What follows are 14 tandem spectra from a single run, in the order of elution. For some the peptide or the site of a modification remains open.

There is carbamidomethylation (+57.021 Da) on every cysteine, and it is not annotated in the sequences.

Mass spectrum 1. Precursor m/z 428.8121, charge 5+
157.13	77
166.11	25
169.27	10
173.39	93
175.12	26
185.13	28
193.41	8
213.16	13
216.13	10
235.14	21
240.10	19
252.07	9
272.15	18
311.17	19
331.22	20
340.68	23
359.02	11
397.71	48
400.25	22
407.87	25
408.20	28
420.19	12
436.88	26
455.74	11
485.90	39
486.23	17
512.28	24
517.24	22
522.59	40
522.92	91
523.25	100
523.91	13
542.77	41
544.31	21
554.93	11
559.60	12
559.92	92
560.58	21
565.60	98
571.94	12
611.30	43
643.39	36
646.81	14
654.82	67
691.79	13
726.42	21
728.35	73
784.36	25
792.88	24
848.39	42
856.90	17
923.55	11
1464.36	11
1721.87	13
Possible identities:
- ALSGVQQ(+0.98)FSHFQEHPDRR | moderate, 80%
- ALSGVQ(+0.98)QFSHFQEHPDRR | very weak, 15%
Source protein: ER-bound oxygenase mpaB/mpaB'/Rubber oxygenase catalytic domain-containing protein (FEAC_25090, A0A0D8FU16)
Position in protein: 37-54
Labelled peaks (top candidate):
157.13: a2
166.11: y2++
175.12: y1
185.13: b2
272.15: y4++
311.17: b4-H2O
331.22: y2
340.68: y5++
407.87: y9+++
408.20: y9+++ iso1
436.88: y10+++
485.90: y11+++
542.77: y8++
565.60: b15+++
611.30: y9++
654.82: y10++
728.35: y11++
784.36: y12-NH3++
792.88: y12++
848.39: y13-NH3++
856.90: y13++

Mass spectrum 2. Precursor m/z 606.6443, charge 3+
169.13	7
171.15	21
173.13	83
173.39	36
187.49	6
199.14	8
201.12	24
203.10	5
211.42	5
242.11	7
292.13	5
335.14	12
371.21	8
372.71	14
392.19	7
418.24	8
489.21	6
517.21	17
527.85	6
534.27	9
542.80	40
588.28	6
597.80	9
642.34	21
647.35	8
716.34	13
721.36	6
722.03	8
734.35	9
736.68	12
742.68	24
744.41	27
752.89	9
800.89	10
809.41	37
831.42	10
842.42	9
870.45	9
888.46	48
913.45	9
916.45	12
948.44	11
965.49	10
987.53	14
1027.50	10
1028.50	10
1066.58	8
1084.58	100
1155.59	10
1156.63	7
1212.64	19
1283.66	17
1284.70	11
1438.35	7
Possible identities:
- TVNGYAGAPVGSPIYHSK | very strong, 99%
Precursor error: +0.2 ppm
Source protein: Uncharacterized protein (FEAC_15460, A0A0D8FV03)
Position in protein: 50-67
Labelled peaks:
173.13: a2
201.12: b2
292.13: int(GYA)
335.14: int(NGY)
371.21: y3
372.71: y6++
534.27: y4
542.80: y10++
588.28: b6-H2O
642.34: y13++
647.35: y5
716.34: b8-H2O
734.35: b8
744.41: y6
800.89: y16-NH3++
809.41: y16++
870.45: y8-H2O
888.46: y8
913.45: b10-NH3
987.53: y9
1066.58: y10-H2O
1084.58: y10
1212.64: y12
1283.66: y13

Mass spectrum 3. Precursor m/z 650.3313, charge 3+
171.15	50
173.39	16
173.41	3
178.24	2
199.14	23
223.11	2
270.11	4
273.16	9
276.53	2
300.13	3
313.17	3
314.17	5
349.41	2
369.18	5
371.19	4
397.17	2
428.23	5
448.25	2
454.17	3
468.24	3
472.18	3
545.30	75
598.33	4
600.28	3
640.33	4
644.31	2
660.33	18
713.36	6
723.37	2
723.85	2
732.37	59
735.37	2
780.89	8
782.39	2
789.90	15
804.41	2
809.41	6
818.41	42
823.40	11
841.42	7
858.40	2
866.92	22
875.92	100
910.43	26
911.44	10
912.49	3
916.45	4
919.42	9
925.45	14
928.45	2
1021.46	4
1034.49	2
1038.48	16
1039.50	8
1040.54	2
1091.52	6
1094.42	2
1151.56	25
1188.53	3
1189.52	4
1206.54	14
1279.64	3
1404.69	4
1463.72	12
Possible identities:
- VVDGPW(+15.99)KLQSYDPTTAR | moderate, 70%
Labelled peaks:
171.15: a2
199.14: b2
270.11: int(DGP)
273.16: y5++
300.13: int(PW(+15.99))
314.17: b3
369.18: int(VDGP)
371.19: b4
428.23: int(PW(+15.99)K)
448.25: y4
468.24: b5
472.18: int(DGPW(+15.99))
545.30: y5
640.33: y11++
660.33: y6
732.37: y12-H2O++
780.89: y13-H2O++
789.90: y13++
809.41: y14-H2O++
818.41: y14++
823.40: y7
866.92: y15-H2O++
875.92: y15++
910.43: y8
916.45: y16-H2O++
925.45: y16++
1021.46: y9-NH3
1038.48: y9
1151.56: y10
1404.69: b12
1463.72: y12-H2O

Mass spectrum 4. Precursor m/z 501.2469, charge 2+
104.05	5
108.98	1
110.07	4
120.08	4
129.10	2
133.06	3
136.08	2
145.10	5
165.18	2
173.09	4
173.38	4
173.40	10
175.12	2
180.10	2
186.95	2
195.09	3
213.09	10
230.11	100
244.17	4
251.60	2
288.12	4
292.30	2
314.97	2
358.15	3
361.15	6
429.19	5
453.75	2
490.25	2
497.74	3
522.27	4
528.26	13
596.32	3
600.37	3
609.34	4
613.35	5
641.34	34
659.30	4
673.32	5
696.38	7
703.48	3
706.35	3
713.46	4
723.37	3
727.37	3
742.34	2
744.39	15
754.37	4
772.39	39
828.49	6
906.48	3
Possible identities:
- HGYAVLMPN | very strong, 99%
Precursor error: -0.8 ppm
Source protein: Carboxymethylenebutenolidase (clcD2, A0A0D8FRK6)
Position in protein: 60-68
Labelled peaks:
104.05: imm M
110.07: imm H
133.06: y1
136.08: imm Y
195.09: b2
213.09: y2-NH3
230.11: y2
358.15: b3
361.15: y3
429.19: b4
528.26: b5
613.35: a6
641.34: b6
744.39: a7
754.37: b7-H2O
772.39: b7

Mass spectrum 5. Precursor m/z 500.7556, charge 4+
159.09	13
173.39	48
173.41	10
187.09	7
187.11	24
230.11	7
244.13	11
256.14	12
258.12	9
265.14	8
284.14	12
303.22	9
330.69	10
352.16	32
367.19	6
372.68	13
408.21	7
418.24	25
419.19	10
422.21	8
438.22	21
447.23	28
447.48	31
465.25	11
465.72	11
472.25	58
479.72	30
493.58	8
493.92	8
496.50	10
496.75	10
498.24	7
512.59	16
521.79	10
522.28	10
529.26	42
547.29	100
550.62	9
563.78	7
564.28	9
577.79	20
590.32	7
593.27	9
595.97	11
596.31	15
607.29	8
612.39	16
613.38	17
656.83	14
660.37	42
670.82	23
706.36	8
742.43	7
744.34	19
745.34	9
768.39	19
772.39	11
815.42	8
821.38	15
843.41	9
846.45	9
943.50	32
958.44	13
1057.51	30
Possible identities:
- DVHIGPSDHVPWLEDRK | very strong, 99%
Precursor error: +1.1 ppm
Source protein: Inositol-3-phosphate synthase (ino1, A0A0D8FT57)
Position in protein: 256-272
Labelled peaks:
159.09: imm W
187.11: a2
256.14: int(PW-CO)
265.14: y4-H2O++
284.14: int(PW)
303.22: y2
330.69: y5++
352.16: b3
418.24: y3
447.23: b4-H2O
465.25: b4
472.25: y7++
479.72: b9++
493.58: y12+++
493.92: y12+++ iso1
496.50: prec-NH3++++
496.75: prec-NH3++++ iso1
512.59: y13+++
521.79: y8++
529.26: b10++
547.29: y4
577.79: b11++
590.32: y9++
595.97: y15+++
596.31: y15+++ iso1
660.37: y5
670.82: b12++
706.36: b7
768.39: y13++
821.38: b8
846.45: y6
943.50: y7
958.44: b9
1057.51: b10

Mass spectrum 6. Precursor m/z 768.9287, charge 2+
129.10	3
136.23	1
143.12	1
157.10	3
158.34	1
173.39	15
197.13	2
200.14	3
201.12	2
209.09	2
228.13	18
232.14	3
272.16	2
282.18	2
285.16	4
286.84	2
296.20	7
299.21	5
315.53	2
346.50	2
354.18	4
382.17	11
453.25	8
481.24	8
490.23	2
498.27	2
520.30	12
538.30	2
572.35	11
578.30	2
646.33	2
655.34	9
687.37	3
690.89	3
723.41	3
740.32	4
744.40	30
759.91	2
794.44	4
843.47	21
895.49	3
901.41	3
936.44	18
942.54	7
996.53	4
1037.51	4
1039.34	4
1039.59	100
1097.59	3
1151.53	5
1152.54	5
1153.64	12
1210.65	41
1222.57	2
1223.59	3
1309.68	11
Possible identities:
- GVAVGNPVVGDAGLVGR | very strong, 99%
Precursor error: +0.6 ppm
Source protein: Cell shape-determining protein MreC (mreC, A0A0D8FXX3)
Position in protein: 143-159
Labelled peaks:
129.10: a2
157.10: b2
197.13: int(PV)
200.14: a3
228.13: b3
232.14: y2
296.20: int(PVV)
481.24: b6-NH3
498.27: b6
520.30: y11++
572.35: y6
578.30: b7-NH3
687.37: y7
690.89: y15++
744.40: y8
843.47: y9
942.54: y10
1039.59: y11
1153.64: y12
1210.65: y13

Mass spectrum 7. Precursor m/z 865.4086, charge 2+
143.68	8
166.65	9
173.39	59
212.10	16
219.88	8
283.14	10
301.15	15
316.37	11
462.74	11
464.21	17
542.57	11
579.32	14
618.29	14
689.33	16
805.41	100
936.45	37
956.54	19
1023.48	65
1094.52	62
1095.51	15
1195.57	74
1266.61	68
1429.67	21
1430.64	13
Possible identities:
- ATGAYATASMPEFDGLK | very strong, 99%
Precursor error: -0.1 ppm
Source protein: Leucine-specific-binding protein (livK, A0A0D8FQH3)
Position in protein: 51-67
Labelled peaks:
212.10: b3-H2O
283.14: b4-H2O
301.15: b4
464.21: b5
579.32: y5
618.29: b7-H2O
689.33: b8-H2O
805.41: y7
936.45: y8
1023.48: y9
1094.52: y10
1195.57: y11
1266.61: y12
1429.67: y13

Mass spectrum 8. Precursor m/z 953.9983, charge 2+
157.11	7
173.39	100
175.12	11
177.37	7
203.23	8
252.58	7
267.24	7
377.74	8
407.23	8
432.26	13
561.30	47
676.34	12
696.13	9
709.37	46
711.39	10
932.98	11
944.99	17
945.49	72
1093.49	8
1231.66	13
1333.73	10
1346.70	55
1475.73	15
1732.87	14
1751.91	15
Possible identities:
- RQVYEVLTELDQ(+0.98)GSLR | strong, 90%
Precursor error: +1.3 ppm
Source protein: 2,3,4,5-tetrahydropyridine-2,6-dicarboxylate N-succinyltransferase (dapD, A0A0D8FWR3)
Position in protein: 26-41
Labelled peaks:
157.11: y1-H2O
175.12: y1
432.26: y4
561.30: y5
676.34: b5
944.99: prec-H2O++
945.49: prec-NH3++
1231.66: b10
1346.70: b11
1475.73: b12
1732.87: b15

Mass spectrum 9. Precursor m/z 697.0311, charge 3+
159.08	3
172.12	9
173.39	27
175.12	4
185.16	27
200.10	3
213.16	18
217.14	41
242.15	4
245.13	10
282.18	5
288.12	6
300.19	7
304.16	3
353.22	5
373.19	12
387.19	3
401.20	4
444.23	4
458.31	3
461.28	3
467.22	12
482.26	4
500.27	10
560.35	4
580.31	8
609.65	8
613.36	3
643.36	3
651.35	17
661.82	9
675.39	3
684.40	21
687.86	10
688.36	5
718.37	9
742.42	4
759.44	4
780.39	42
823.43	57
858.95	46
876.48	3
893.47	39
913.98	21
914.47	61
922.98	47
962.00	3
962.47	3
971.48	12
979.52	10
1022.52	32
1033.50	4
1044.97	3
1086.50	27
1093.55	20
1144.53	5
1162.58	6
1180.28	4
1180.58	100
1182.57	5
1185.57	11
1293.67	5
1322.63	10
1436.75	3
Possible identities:
- MIQAPIIHVN(+0.98)GDDPEAVLR | very strong, 99%
Precursor error: +2.0 ppm
Source protein: Multifunctional 2-oxoglutarate metabolism enzyme (kgd, A0A0D8FS52)
Position in protein: 758-776
Labelled peaks:
175.12: y1
185.16: int(VL-CO)
200.10: int(QA)
213.16: int(VL)
217.14: a2
242.15: int(IQ)
245.13: b2
282.18: int(API)
373.19: b3
444.23: b4
458.31: y4
461.28: int(PIIH)
560.35: int(PIIHV)
661.82: y12++
675.39: int(PIIHVN(+0.98))
684.40: y6
718.37: y13++
823.43: y15++
858.95: y16++
913.98: y17-H2O++
914.47: y8
922.98: y17++
971.48: y9
979.52: y18++
1086.50: y10
1185.57: y11
1322.63: y12

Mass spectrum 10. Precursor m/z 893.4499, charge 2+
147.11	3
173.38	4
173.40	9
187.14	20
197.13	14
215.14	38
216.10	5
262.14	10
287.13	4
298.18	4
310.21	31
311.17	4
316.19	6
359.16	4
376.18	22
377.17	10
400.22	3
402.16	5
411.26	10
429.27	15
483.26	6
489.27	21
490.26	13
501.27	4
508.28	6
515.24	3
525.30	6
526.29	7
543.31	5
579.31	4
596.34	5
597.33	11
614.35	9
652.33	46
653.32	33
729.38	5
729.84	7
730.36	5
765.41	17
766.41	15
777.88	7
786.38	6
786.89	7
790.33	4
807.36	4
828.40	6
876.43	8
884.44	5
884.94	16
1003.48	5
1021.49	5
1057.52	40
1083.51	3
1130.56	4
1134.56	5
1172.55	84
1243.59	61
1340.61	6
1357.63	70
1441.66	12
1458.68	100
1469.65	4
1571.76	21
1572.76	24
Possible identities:
- LTITNADYQ(+0.98)IYLNDK | strong, 95%
Precursor error: +1.1 ppm
Source protein: D-alanyl-D-alanine carboxypeptidase (FEAC_08450, A0A0D8FWD0)
Position in protein: 130-144
Labelled peaks:
147.11: y1
187.14: a2
197.13: b2-H2O
215.14: b2
216.10: int(TN)
262.14: y2
287.13: int(TNA)
298.18: int(TIT-H2O)
310.21: b3-H2O
316.19: int(TIT)
359.16: y3-NH3
376.18: y3
400.22: int(ITNA)
402.16: int(TNAD)
411.26: b4-H2O
429.27: b4
489.27: y4
525.30: b5-H2O
526.29: b5-NH3
543.31: b5
596.34: b6-H2O
597.33: b6-NH3
614.35: b6
652.33: y5
729.38: b7
729.84: y12++
765.41: y6
777.88: y13-NH3++
786.38: y13++
786.89: y13++ iso1
828.40: y14-NH3++
884.44: prec-H2O++
884.94: prec-NH3++
1003.48: b9-H2O
1021.49: b9
1057.52: y8
1134.56: b10
1172.55: y9
1243.59: y10
1340.61: y11-NH3
1357.63: y11
1441.66: y12-NH3
1458.68: y12
1571.76: y13
1572.76: y13 iso1

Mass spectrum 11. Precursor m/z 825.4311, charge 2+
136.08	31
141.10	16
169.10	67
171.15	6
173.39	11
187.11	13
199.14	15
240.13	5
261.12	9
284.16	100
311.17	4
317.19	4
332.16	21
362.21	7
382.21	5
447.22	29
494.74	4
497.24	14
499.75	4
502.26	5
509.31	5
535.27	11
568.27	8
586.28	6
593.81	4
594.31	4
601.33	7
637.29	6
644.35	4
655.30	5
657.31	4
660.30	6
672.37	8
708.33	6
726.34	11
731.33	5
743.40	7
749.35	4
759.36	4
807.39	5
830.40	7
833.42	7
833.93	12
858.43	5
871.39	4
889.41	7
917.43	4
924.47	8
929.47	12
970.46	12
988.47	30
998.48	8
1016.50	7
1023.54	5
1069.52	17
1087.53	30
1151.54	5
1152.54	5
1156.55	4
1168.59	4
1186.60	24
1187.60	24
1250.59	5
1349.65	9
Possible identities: no peptide assigned

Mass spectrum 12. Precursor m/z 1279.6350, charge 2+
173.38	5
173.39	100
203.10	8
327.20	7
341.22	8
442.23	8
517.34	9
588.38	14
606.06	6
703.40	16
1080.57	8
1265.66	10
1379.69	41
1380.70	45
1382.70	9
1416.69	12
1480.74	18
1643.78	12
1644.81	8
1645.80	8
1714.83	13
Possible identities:
- NLLTSESVAYTNGQN(+0.98)YVN(+0.98)ATGLVK | weak, 60%
- NLLTSESVAYTN(+0.98)GQNYVN(+0.98)ATGLVK | very weak, 15%
- NLLTSESVAYTNGQ(+0.98)NYVN(+0.98)ATGLVK | very weak, 15%
Source protein: Type II secretion system protein G (epsG, A0A0D8FU61)
Position in protein: 57-80
Labelled peaks (top candidate):
341.22: b3
517.34: y5
588.38: y6
703.40: y7
1080.57: y10
1265.66: y12
1379.69: y13
1380.70: y13 iso1
1480.74: y14
1643.78: y15
1714.83: y16

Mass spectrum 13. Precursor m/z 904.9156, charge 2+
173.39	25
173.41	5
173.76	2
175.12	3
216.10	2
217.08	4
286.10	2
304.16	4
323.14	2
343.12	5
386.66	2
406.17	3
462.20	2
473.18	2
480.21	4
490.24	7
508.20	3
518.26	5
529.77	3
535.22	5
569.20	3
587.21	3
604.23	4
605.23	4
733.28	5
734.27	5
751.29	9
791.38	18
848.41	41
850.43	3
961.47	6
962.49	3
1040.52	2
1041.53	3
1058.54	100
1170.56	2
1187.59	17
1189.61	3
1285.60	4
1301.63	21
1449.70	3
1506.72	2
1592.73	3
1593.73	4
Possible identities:
- SQ(+0.98)SGFNEPIGPGFWER | strong, 90%
Precursor error: +0.0 ppm
Source protein: Cytochrome bc1 complex Rieske iron-sulfur subunit (aioB, A0A0D8FXA0)
Position in protein: 281-296
Labelled peaks:
175.12: y1
217.08: b2
286.10: b3-H2O
304.16: y2
343.12: b4-H2O
480.21: a5
490.24: y3
508.20: b5
529.77: y9++
605.23: b6-NH3
733.28: b7-H2O
751.29: b7
791.38: y6
848.41: y7
1058.54: y9
1170.56: y10-NH3
1187.59: y10
1301.63: y11

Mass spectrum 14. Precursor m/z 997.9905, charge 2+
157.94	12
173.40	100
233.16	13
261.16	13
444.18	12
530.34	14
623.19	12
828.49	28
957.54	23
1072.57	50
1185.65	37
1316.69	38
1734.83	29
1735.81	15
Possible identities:
- FLSDSEMLN(+0.98)EGLQLIER | strong, 90%
Precursor error: -0.1 ppm
Source protein: Spermatogenesis-associated protein 20-like TRX domain-containing protein (FEAC_24480, A0A0D8FU97)
Position in protein: 429-445
Labelled peaks:
233.16: a2
261.16: b2
530.34: y4
828.49: y7
957.54: y8
1072.57: y9
1185.65: y10
1316.69: y11
1734.83: y15

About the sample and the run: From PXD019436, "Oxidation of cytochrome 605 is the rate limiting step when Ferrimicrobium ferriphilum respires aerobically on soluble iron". The biological source of the sample is Ferrimicrobium acidiphilum DSM 19497. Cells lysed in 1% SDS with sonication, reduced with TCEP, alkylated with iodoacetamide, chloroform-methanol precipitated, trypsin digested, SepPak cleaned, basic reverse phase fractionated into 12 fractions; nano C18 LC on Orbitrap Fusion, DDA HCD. Recorded for this sample: run type: fraction series; strain: DSM 19497; material: cells; fraction: basic reverse phase fraction 09. Peptides were produced with trypsin as the protease. How were the spectra acquired? On Orbitrap Fusion, using HCD.